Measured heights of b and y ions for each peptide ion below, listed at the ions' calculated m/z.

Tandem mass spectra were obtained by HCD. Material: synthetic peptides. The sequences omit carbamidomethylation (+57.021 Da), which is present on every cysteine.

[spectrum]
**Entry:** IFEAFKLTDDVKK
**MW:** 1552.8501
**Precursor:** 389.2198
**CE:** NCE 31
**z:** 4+
1. 138.108 | 9 = y(2)++
2. 147.113 | 57 = y(1)
3. 187.642 | 64 = y(3)++
4. 245.155 | 23 = y(4)++
5. 261.160 | 100 = b(2)
6. 275.208 | 29 = y(2)
7. 316.190 | 4 = y(8)+++
8. 365.213 | 6 = y(9)+++
9. 374.276 | 16 = y(3)
10. 409.735 | 12 = y(7)++
11. 461.239 | 2 = b(4)
12. 473.782 | 48 = y(8)++
13. 480.929 | 8 = y(12)+++
14. 489.303 | 13 = y(4)
15. 547.316 | 86 = y(9)++
16. 582.835 | 91 = y(10)++
17. 604.330 | 11 = y(5)
18. 640.332 | 3 = b(11)++
19. 647.356 | 75 = y(11)++
20. 705.378 | 38 = y(6)
21. 818.462 | 91 = y(7)
22. 849.487 | 6 = b(7)
23. 946.557 | 11 = y(8)
24. 950.535 | 1 = b(8)

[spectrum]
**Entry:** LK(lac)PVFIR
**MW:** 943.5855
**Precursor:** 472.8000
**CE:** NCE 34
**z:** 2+
1. 175.119 | 17 = y(1)
2. 288.203 | 3 = y(2)
3. 314.207 | 7 = b(2)
4. 316.200 | 5 = y(5)++
5. 416.258 | 2 = y(6)++
6. 435.271 | 5 = y(3)
7. 534.340 | 4 = y(4)
8. 631.393 | 100 = y(5)
9. 831.509 | 3 = y(6)

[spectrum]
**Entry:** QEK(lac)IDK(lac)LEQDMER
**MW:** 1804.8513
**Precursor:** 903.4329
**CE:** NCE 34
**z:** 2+
1. 175.119 | 70 = y(1)
2. 258.108 | 14 = b(2)
3. 304.162 | 7 = y(2)
4. 435.202 | 36 = y(3)
5. 458.225 | 19 = b(3)
6. 550.229 | 9 = y(4)
7. 678.288 | 22 = y(5)
8. 807.330 | 34 = y(6)
9. 920.414 | 49 = y(7)
10. 1120.530 | 53 = y(8)
11. 1235.557 | 100 = y(9)
12. 1348.641 | 57 = y(10)
13. 1548.757 | 24 = y(11)

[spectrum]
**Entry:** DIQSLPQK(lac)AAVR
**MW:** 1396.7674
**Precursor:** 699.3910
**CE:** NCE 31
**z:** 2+
1. 175.119 | 6 = y(1)
2. 229.118 | 13 = b(2)
3. 274.187 | 3 = y(2)
4. 345.224 | 4 = y(3)
5. 357.177 | 10 = b(3)
6. 416.262 | 5 = y(4)
7. 421.248 | 9 = y(7)++
8. 444.209 | 13 = b(4)
9. 477.790 | 2 = y(8)++
10. 557.293 | 1 = b(5)
11. 585.336 | 1 = y(10)++
12. 612.335 | 1 = b(11)++
13. 616.378 | 4 = y(5)
14. 744.436 | 2 = y(6)
15. 841.489 | 100 = y(7)
16. 954.573 | 10 = y(8)
17. 982.520 | 1 = b(8)
18. 1041.605 | 18 = y(9)
19. 1053.557 | 1 = b(9)
20. 1169.664 | 2 = y(10)
21. 1223.663 | 1 = b(11)

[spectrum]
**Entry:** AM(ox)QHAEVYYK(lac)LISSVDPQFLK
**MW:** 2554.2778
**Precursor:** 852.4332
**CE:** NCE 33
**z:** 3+
1. 147.113 | 24 = y(1)
2. 204.136 | 3 = y(3)++
3. 219.080 | 3 = b(2)
4. 260.197 | 15 = y(2)
5. 268.166 | 6 = y(4)++
6. 407.265 | 16 = y(3)
7. 484.197 | 5 = b(4)
8. 555.234 | 9 = b(5)
9. 555.240 | 9 = b(9)++
10. 567.314 | 5 = y(10)++
11. 632.377 | 100 = y(5)
12. 655.298 | 21 = b(10)++
13. 684.277 | 16 = b(6)
14. 747.404 | 15 = y(6)
15. 783.345 | 30 = b(7)
16. 846.472 | 13 = y(7)
17. 933.504 | 24 = y(8)
18. 946.409 | 34 = b(8)
19. 1020.536 | 63 = y(9)
20. 1109.472 | 42 = b(9)
21. 1133.620 | 27 = y(10)
22. 1246.704 | 12 = y(11)
23. 1309.588 | 24 = b(10)
24. 1422.672 | 11 = b(11)